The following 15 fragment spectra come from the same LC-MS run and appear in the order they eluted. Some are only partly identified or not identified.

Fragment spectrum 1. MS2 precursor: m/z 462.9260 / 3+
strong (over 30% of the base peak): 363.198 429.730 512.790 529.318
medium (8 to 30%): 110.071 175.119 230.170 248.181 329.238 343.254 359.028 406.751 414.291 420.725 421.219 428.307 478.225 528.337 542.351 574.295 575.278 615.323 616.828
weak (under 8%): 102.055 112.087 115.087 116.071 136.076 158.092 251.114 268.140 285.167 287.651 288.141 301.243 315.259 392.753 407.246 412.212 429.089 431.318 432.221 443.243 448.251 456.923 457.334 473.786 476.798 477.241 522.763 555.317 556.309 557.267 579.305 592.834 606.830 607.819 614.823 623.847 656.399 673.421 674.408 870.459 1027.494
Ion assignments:
- 175.12: y1
- 363.20: y3
- 477.24: y4
- 574.30: y5
- 287.65: y5++
- 429.73: y7++
- 522.76: y9++
- 343.25: b1
- 414.29: b2
- 529.32: b3
- 407.25: b5++
- 512.79: b7++
- 556.31: b8++
- 606.83: b9++
- 158.09: y1-NH3
- 557.27: y5-NH3
- 420.73: y7-H2O++
- 421.22: y7-NH3++
- 1027.49: y9-NH3
- 315.26: a1
- 456.92: precursor-H2O+++
- 285.17: internal-QR
- 112.09: imm. R-NH3
- 230.17: cleaved tag
Possible sequences:
1. (+229.16)-LAN(+0.98)QRPNSTR 75%
2. (+229.16)-LANQRPN(+0.98)STR 20%

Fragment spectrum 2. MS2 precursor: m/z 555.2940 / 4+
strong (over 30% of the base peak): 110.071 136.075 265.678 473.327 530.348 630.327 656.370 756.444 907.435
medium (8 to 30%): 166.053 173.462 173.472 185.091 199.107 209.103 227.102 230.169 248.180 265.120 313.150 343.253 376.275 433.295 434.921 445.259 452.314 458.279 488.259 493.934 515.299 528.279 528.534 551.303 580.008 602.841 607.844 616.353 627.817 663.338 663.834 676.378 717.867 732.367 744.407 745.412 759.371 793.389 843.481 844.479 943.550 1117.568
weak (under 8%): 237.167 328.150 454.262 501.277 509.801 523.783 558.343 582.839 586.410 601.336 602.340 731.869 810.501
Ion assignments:
- 376.28: y1
- 433.30: y2
- 530.35: y3
- 265.68: y3++
- 756.44: y5
- 551.30: y8++
- 607.84: y9++
- 656.37: y10++
- 343.25: b1
- 458.28: b2
- 515.30: b3
- 630.33: b4
- 793.39: b5
- 907.44: b6
- 1117.57: b8
- 627.82: b9++
- 663.34: b10++
- 731.87: b11++
- 199.11: internal-PE-CO
- 209.10: internal-HA
- 227.10: internal-PE
- 110.07: imm. H
- 136.08: imm. Y
- 230.17: cleaved tag
- 663.83: b10++ isotope
- 732.37: b11++ isotope
Possible sequences:
1. (+229.16)-LN(+0.98)GDYNPLHAHPEPGK(+229.16) 99%
Chemical formula: C94[13C]8H154N24[15N]2O29
Precursor mass error: -5.2 ppm
Order not fixed by the main ion series: P12-E13

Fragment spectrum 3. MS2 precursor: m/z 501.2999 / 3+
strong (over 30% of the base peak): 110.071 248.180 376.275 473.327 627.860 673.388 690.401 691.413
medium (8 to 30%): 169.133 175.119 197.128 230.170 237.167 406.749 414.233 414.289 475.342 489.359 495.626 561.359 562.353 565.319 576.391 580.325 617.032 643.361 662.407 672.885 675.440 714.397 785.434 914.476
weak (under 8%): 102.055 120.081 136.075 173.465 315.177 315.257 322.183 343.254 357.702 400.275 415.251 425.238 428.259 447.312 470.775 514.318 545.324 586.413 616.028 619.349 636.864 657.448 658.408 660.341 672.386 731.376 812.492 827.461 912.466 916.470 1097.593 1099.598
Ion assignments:
- 376.28: y1
- 473.33: y2
- 237.17: y2++
- 586.41: y3
- 415.25: b2
- 514.32: b3
- 643.36: b4
- 714.40: b5
- 785.43: b6
- 914.48: b7
- 102.06: imm. E
- 230.17: cleaved tag
Possible sequences:
1. (+229.16)-ANVEAAELPK(+229.16) as its M+2 isotope 99%
Chemical formula: C61[13C]8H116N14[15N]2O20
Order not fixed by the main ion series: A1-N2

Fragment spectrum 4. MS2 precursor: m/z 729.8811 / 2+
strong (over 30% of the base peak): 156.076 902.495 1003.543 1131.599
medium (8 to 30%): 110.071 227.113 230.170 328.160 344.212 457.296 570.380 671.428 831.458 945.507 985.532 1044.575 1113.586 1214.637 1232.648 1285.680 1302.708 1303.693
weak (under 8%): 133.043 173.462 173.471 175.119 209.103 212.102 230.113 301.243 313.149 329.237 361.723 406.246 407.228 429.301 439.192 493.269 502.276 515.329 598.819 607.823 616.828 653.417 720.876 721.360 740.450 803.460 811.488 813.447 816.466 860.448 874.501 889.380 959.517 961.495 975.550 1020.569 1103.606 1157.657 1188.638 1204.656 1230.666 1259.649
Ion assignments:
- 156.08: y1
- 227.11: y2
- 328.16: y3
- 889.38: y8
- 344.21: b1
- 457.30: b2
- 570.38: b3
- 671.43: b4
- 831.46: b5
- 902.50: b6
- 1003.54: b7
- 1131.60: b8
- 1232.65: b9
- 1303.69: b10
- 209.10: y2-H2O
- 439.19: y4-NH3
- 653.42: b4-H2O
- 813.45: b5-H2O
- 985.53: b7-H2O
- 1113.59: b8-H2O
- 1214.64: b9-H2O
- 1285.68: b10-H2O
- 429.30: a2
- 803.46: a5
- 874.50: a6
- 975.55: a7
- 1103.61: a8
- 1204.66: a9
- 720.88: precursor-H2O++
- 721.36: precursor-NH3++
- 212.10: internal-TQ-H2O
- 230.11: internal-TQ
- 110.07: imm. H
- 133.04: imm. C(cam)
- 230.17: cleaved tag
Possible sequences:
1. (+229.16)-NLLTC(+57.02)ATQTAH 99%
Chemical formula: C58[13C]4H104N17[15N]O20S
Precursor mass error: -1.6 ppm
Order not fixed by the main ion series: none

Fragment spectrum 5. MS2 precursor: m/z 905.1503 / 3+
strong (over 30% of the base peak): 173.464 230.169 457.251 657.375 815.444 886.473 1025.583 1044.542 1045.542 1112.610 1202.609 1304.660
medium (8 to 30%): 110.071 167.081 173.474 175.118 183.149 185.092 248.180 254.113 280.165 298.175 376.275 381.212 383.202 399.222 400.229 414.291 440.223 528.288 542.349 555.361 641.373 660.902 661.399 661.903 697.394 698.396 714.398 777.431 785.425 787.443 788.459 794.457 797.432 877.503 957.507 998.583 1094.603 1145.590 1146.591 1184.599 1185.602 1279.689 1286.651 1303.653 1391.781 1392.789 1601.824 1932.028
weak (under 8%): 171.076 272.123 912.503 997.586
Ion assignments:
- 175.12: y1
- 400.23: y4
- 457.25: y5
- 528.29: y6
- 641.37: y7
- 698.40: y8
- 785.43: y9
- 886.47: y10
- 957.51: y11
- 1044.54: y12
- 1145.59: y13
- 1202.61: y14
- 1303.65: y15
- 414.29: b2
- 542.35: b3
- 657.38: b4
- 714.40: b5
- 815.44: b6
- 912.50: b7
- 1025.58: b8
- 1112.61: b9
- 383.20: y4-NH3
- 440.22: y5-NH3
- 1184.60: y14-H2O
- 797.43: b6-H2O
- 1094.60: b9-H2O
- 1391.78: b12-H2O
- 997.59: a8
- 167.08: internal-SP-H2O
- 185.09: internal-SP
- 254.11: internal-SPS-H2O
- 272.12: internal-SPS
- 280.17: internal-PLS-H2O
- 298.18: internal-PLS
- 399.22: internal-TPLS
- 230.17: cleaved tag
- 998.58: a8 isotope
- 1045.54: y12 isotope
- 1146.59: y13 isotope
- 1185.60: y14-H2O isotope
- 1304.66: y15 isotope
- 1392.79: b12-H2O isotope
Possible sequences:
1. (+229.16)-AIQN(+0.98)GTPLSPSLTGTSATSGLAGPGAR as its M+1 isotope 90%
Chemical formula: C112[13C]4H195N32[15N]O41
Order not fixed by the main ion series: A1-I2, P10-L12, P24-A26

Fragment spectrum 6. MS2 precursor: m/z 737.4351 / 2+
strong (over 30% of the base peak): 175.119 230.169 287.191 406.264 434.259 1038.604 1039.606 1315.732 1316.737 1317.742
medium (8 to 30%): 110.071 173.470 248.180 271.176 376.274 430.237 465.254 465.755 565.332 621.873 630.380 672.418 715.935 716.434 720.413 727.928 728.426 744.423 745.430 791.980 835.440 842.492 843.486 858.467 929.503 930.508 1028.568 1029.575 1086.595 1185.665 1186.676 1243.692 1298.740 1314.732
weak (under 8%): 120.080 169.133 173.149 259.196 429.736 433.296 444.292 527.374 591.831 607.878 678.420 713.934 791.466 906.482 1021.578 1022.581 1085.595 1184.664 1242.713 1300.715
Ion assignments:
- 175.12: y1
- 444.29: y4
- 1038.60: y10
- 1185.67: y11
- 287.19: b1
- 434.26: b2
- 630.38: b4
- 744.42: b5
- 858.47: b6
- 929.50: b7
- 1028.57: b8
- 1085.60: b9
- 1184.66: b10
- 271.18: y2-NH3
- 1021.58: y10-NH3
- 259.20: a1
- 406.26: a2
- 120.08: imm. F
- 230.17: cleaved tag
- 745.43: b5 isotope
- 930.51: b7 isotope
- 1022.58: y10-NH3 isotope
- 1029.58: b8 isotope
- 1039.61: y10 isotope
- 1086.60: b9 isotope
- 1186.68: y11 isotope
Possible sequences:
1. (+229.16)-GFPVNNAVGVLR as its M+2 isotope 99%
Chemical formula: C64[13C]4H111N18[15N]O17
Order not fixed by the main ion series: P3-V4

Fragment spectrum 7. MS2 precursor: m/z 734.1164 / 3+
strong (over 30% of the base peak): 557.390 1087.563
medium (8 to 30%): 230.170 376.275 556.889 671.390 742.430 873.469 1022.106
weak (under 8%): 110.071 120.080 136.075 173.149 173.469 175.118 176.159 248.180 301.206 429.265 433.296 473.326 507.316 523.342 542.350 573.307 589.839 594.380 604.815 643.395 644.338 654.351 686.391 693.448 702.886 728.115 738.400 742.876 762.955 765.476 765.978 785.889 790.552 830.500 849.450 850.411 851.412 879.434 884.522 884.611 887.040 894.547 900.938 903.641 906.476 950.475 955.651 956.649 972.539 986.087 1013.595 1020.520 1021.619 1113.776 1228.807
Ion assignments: none
Possible sequences: no reliable match

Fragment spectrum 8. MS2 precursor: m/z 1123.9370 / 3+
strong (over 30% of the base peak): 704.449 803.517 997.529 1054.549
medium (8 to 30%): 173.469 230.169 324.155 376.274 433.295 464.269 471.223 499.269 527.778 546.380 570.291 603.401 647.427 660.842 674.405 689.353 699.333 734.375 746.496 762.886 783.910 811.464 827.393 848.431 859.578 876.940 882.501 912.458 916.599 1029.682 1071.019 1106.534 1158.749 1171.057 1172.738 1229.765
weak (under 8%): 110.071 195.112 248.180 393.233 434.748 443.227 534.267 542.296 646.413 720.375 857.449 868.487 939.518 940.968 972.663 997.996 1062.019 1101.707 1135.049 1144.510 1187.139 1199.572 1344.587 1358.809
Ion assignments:
- 376.27: y1
- 546.38: y3
- 647.43: y4
- 746.50: y5
- 859.58: y6
- 972.66: y7
- 1101.71: y8
- 1172.74: y9
- 1358.81: y10
- 1187.14: y19++
- 393.23: b1
- 464.27: b2
- 674.41: b4
- 811.46: b5
- 882.50: b6
- 997.53: b7
- 499.27: b7++
- 660.84: b10++
- 734.38: b11++
- 783.91: b12++
- 848.43: b13++
- 912.46: b14++
- 1135.05: b18++
- 1199.57: b19++
- 646.41: a4
- 195.11: internal-PP
- 324.16: internal-PPE
- 471.22: internal-PPEF
- 534.27: internal-PIHAD
- 570.29: internal-PPEFV
- 699.33: internal-PPEFVE
- 110.07: imm. H
- 230.17: cleaved tag
Possible sequences:
1. (+229.16)-YAPIHADPPEFVEQSTE(+57.02)AEILVTGIK(+229.16) 30%
2. (+229.16)-YAPIHADPPEFVEQSTEAE(+57.02)ILVTGIK(+229.16) 15%

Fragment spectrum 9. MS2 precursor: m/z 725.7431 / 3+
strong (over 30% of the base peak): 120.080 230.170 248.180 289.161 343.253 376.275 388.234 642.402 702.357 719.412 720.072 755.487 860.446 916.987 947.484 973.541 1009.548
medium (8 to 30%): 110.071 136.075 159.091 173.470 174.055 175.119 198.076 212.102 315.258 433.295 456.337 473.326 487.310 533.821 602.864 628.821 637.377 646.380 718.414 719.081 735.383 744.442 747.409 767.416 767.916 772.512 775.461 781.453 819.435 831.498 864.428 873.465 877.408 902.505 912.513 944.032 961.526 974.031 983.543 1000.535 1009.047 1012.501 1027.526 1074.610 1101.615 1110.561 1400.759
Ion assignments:
- 175.12: y1
- 289.16: y2
- 775.46: y4
- 388.23: y4++
- 961.53: y6
- 1074.61: y7
- 767.42: y10++
- 860.45: y12++
- 916.99: y13++
- 343.25: b1
- 456.34: b2
- 642.40: b4
- 755.49: b5
- 1101.62: b7
- 1400.76: b10
- 944.03: b12++
- 873.47: y5-NH3
- 702.36: y9-NH3++
- 315.26: a1
- 720.07: precursor-NH3+++
- 487.31: internal-K(+229.16)E
- 159.09: imm. W
- 230.17: cleaved tag
- 767.92: y10++ isotope
Possible sequences:
1. (+229.16)-ILGEIW(+31.99)QIADK(+229.16)ENR 90%
Chemical formula: C91[13C]8H161N23[15N]2O29
Precursor mass error: -1.2 ppm
Order not fixed by the main ion series: G3-E4, W6-Q7, A9-D10, K11-E12

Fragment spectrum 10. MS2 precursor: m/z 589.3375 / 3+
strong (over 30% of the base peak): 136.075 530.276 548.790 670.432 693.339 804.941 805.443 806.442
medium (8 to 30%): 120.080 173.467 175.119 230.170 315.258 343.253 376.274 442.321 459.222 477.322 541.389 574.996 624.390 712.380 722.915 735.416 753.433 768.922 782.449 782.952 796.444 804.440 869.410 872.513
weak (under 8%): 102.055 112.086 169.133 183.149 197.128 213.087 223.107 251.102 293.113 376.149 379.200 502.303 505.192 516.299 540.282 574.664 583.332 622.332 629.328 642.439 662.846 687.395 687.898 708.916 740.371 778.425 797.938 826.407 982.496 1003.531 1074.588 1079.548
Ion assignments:
- 175.12: y1
- 622.33: y5
- 735.42: y6
- 548.79: y9++
- 662.85: y11++
- 712.38: y12++
- 343.25: b1
- 442.32: b2
- 541.39: b3
- 670.43: b4
- 869.41: y7-NH3
- 982.50: y8-NH3
- 1079.55: y9-NH3
- 540.28: y9-NH3++
- 315.26: a1
- 642.44: a4
- 583.33: precursor-H2O+++
- 102.06: imm. E
- 112.09: imm. R-NH3
- 120.08: imm. F
- 230.17: cleaved tag
Possible sequences:
1. (+229.16)-IVVEPLELTQAFR with a sodium ion in place of a proton (+21.982 Da) (unlocalised) 90%

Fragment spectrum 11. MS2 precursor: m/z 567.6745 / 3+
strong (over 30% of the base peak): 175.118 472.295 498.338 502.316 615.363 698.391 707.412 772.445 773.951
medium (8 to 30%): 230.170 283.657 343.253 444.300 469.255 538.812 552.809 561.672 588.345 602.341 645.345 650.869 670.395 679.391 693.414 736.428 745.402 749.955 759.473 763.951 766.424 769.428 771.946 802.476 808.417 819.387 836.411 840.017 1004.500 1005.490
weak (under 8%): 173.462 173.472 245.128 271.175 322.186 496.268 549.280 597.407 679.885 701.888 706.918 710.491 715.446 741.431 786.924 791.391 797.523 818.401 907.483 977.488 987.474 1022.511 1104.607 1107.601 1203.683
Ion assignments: none
Possible sequences: unknown

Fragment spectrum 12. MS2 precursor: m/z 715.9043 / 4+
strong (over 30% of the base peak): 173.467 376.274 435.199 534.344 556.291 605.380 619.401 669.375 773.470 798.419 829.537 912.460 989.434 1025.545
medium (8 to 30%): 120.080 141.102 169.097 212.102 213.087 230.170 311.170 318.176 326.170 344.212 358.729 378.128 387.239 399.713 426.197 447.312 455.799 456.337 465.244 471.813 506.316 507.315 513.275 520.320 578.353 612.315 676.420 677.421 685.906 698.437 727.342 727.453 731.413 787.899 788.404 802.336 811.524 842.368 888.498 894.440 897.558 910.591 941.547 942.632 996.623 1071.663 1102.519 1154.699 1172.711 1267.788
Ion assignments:
- 376.27: y1
- 447.31: y2
- 534.34: y3
- 605.38: y4
- 676.42: y5
- 773.47: y6
- 387.24: y6++
- 888.50: y7
- 787.90: y13++
- 506.32: b2
- 619.40: b3
- 829.54: b5
- 1071.66: b7
- 1172.71: b8
- 698.44: b4-H2O
- 811.52: b5-H2O
- 1154.70: b8-H2O
- 1267.79: b9-H2O
- 311.17: internal-PNV
- 426.20: internal-PNVD
- 120.08: imm. F
- 230.17: cleaved tag
- 507.32: b2 isotope
- 677.42: y5 isotope
- 788.40: y13++ isotope
Possible sequences:
1. (+229.16)-LYLPLIETLPNVDFNDPAASAK(+229.16) as its M+1 isotope 98%
Chemical formula: C127[13C]8H213N27[15N]2O38
Order not fixed by the main ion series: L1-Y2, P4-L5, I6-E7, P10-N15

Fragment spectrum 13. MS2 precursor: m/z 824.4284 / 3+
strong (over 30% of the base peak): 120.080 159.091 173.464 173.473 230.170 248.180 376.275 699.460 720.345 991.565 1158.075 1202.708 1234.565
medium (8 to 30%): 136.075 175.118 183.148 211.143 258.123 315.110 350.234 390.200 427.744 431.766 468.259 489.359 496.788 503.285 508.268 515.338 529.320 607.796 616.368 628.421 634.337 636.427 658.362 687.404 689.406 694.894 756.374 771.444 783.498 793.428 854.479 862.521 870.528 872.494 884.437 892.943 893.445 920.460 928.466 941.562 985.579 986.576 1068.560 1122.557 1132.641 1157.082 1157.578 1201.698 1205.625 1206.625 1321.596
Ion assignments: none
Possible sequences: unassigned

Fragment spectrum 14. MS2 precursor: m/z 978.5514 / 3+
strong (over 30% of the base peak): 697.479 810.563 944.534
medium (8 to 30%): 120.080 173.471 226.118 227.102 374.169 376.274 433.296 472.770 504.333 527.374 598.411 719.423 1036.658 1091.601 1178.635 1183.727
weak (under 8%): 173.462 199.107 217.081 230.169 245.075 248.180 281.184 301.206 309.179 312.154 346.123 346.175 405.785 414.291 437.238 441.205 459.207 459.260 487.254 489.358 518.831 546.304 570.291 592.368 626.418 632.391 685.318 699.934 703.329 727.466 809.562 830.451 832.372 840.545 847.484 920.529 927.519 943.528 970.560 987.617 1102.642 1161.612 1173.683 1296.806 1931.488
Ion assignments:
- 376.27: y1
- 433.30: y2
- 504.33: y3
- 632.39: y4
- 719.42: y5
- 847.48: y6
- 944.53: y7
- 472.77: y7++
- 1091.60: y8
- 546.30: y8++
- 1178.64: y9
- 301.21: b1
- 414.29: b2
- 527.37: b3
- 598.41: b4
- 697.48: b5
- 810.56: b6
- 1036.66: b8
- 1183.73: b9
- 1296.81: b10
- 830.45: y6-NH3
- 1161.61: y9-NH3
- 199.11: internal-PE-CO
- 217.08: internal-TD
- 226.12: internal-PQ
- 227.10: internal-PE
- 245.08: internal-DE
- 346.12: internal-TDE
- 374.17: internal-PEF
- 441.21: internal-PQSQ
- 459.21: internal-LTDE
- 487.25: internal-LPEF
- 703.33: internal-PEFLTD
- 120.08: imm. F
- 230.17: cleaved tag
Possible sequences:
1. (+229.16)-ALIAVLPEFLTDEISFPQSQAGK(+229.16) as its M+1 isotope 99%
Chemical formula: C130[13C]8H220N28[15N]2O39
Order not fixed by the main ion series: P7-E8, T11-I14

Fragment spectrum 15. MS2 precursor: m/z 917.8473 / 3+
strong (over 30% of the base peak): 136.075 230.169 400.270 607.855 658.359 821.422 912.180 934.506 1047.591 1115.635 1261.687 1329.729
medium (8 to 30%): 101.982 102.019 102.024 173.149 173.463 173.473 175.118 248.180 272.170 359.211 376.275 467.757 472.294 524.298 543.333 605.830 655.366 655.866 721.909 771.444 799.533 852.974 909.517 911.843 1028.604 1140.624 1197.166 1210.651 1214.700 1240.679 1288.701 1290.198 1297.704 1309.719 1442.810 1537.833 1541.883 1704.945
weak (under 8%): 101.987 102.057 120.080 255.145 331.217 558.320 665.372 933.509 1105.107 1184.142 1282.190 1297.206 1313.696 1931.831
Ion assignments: none
Possible sequences: not identified

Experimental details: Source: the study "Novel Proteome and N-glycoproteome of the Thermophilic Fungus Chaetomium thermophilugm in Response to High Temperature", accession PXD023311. Source organism: Thermochaetoides thermophila. Sample details: strain: CGMCC 3.17990; material: mycelium; medium: CCM medium; time: 3 days growth; temperature: 30, 50 and 55 °C mixed in one TMT set; fraction: 13. Digestion of the proteins employed trypsin. For these measurements the instrument was Q Exactive Plus and fragmentation was done by HCD.